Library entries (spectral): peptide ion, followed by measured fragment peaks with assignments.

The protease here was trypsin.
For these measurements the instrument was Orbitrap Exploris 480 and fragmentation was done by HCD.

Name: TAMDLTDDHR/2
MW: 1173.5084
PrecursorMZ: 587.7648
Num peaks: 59
101.07 10
104.05 50 imm. M
110.07 15 imm. H
127.09 7
129.10 30
130.09 5
136.08 6
145.10 91 a2
166.06 4
173.09 78 b2
175.09 7
175.12 26 y1
183.03 4
199.18 5
200.10 4
201.12 6
219.08 7 int. MD-CO
226.12 6
235.94 4
236.14 7
241.16 5
247.08 22 int. MD
259.12 5
261.16 8
312.18 100 y2
318.11 8 int. AMD
352.18 4
378.69 11 y6++
383.19 6
419.16 26 b4
427.21 16 y3
430.21 5
436.20 14 y7++
472.28 5
475.26 5
492.71 8 y8-H2O++
501.72 34 y8++
504.24 5
532.24 5 b5
537.24 6 y9++
537.76 5
542.23 25 y4
543.24 6
546.29 8
559.31 5
570.30 6
579.32 20
618.21 5
643.28 77 y5
659.38 6
756.37 67 y6
853.38 6 y7-H2O
871.40 93 y7
886.49 5
987.52 7
1002.44 73 y8
1002.69 7
1073.46 8 y9
1116.58 5
Chance of being right: 99%

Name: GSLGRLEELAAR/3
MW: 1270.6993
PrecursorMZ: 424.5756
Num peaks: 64
102.06 3 imm. E
104.05 1
115.09 1
117.07 12 a2
127.05 1 b2-H2O
129.10 4
136.08 4
145.06 10 b2
155.12 1
157.13 8 int. LA-CO
158.09 2 y1-NH3
173.13 8 int. SL-CO
175.12 11 y1
185.13 3 int. LA
197.10 2
201.12 2 int. SL
212.14 3
215.64 2 y4++
229.13 2 y2-NH3
240.14 3 b3-H2O
246.16 5 y2
288.20 1
300.17 2 y3-NH3
317.20 18 y3
327.21 2 int. LGR
417.25 4
418.57 5 prec-H2O+++
428.26 1
430.28 12 y4
456.26 3 int. GRLE
470.77 1 y8-NH3++
471.27 2 b5
479.28 2 y8++
498.79 8 y9-H2O++
507.79 100 y9++
508.39 1
530.34 4
532.28 4
541.31 1 y5-H2O
555.33 3 y10-H2O++
559.33 11 y5
564.33 72 y10++
564.45 2
569.34 3
585.30 4
598.85 1
607.85 2 y11++
612.85 1
663.32 12
670.37 2
688.37 3 y6
693.39 7
698.39 6
713.39 3 b7
769.43 2
785.42 1
801.45 5 y7
811.47 1
812.48 2
840.45 1
842.45 5 b8
882.51 1
953.54 1
997.55 1 y9-NH3
Chance of being right: 99%

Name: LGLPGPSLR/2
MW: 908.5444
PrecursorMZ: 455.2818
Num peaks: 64
104.05 11
106.05 6
110.07 4
120.08 18
129.10 26
130.09 5
136.08 8
143.12 4 a2
147.11 5
155.08 9
171.11 12 b2
173.13 4
175.09 12
175.12 9 y1
177.09 6
183.15 10
185.17 4
197.13 6
203.09 8
205.08 5
215.14 8
217.13 17
218.15 6
233.17 10
236.65 7 y4++
239.18 4
245.13 7
261.16 5
313.69 64 y6++
340.69 7
351.21 4
370.23 4 y7++
377.20 21
447.23 5
472.29 16 y4
493.22 4
494.22 4
494.30 5
511.23 4
529.31 28 y5
535.36 7
565.33 4
591.29 9
592.29 11
594.30 9
597.34 7
609.34 5 y6-NH3
611.30 5
626.37 100 y6
648.45 16
665.34 28
666.37 9
680.38 18
698.39 12
704.38 10
705.38 12
706.38 14
775.41 7
776.41 9
777.42 11
779.44 6 y8-NH3
796.48 10 y8
797.46 13
812.41 18
Chance of being right: 99%

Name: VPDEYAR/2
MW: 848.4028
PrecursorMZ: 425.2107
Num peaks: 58
110.07 30
120.08 4
120.60 3
129.10 59
130.09 10
143.12 22
143.83 3
147.11 14
156.08 14
158.09 3 y1-NH3
167.58 3
169.13 11 a2
173.13 31
175.12 12 y1
185.09 7
197.13 5 b2
201.12 6
213.09 11
225.14 12
240.13 12
251.13 6
252.16 3
258.15 5
265.13 4
275.21 14
288.17 26
293.62 4
294.16 19
307.69 5
339.68 5
375.68 100 y6++
375.74 5
386.24 9
392.74 18
404.25 8
407.22 33
409.22 9 y3
416.30 6
416.73 6
458.26 5
503.32 24
504.32 6
520.25 3 y4-H2O
531.32 8
538.26 27 y4
543.35 3
571.34 8
574.31 11
589.31 8
602.39 12
614.36 18
653.29 81 y5
654.29 16
678.37 5
721.40 18
722.38 7
750.34 47 y6
757.25 3
Chance of being right: 99%

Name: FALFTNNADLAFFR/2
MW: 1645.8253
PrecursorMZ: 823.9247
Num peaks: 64
108.57 6
120.08 31 imm. F
129.10 13
133.96 5
136.08 11
137.93 6
159.11 11
169.10 5
173.13 10
175.12 18 y1
183.11 9
185.13 6
187.11 6
191.12 12 a2
201.12 15
206.95 6
217.08 9
219.11 38 b2
233.17 9
266.54 6
282.18 8
330.17 8
332.20 19 b3
403.18 7
469.26 13 y3
484.33 10
500.27 6
540.30 12 y4
547.86 7
548.36 22
605.37 6
605.87 17
649.82 6 y11-NH3++
653.38 16 y5
706.37 6 y12-NH3++
720.42 10
768.41 15 y6
776.96 12
777.46 28
795.38 6
833.00 9
833.49 18
834.00 33
839.45 16 y7
869.01 18
869.52 44
919.54 31
920.04 79
920.54 100
953.49 11 y8
976.07 15
976.58 43
977.08 58
1041.10 10
1041.59 30
1067.53 27 y9
1076.11 14
1084.64 35
1085.12 100
1134.65 31
1168.59 47 y10
1178.17 22
1315.65 30 y11
1316.67 11
Chance of being right: 99%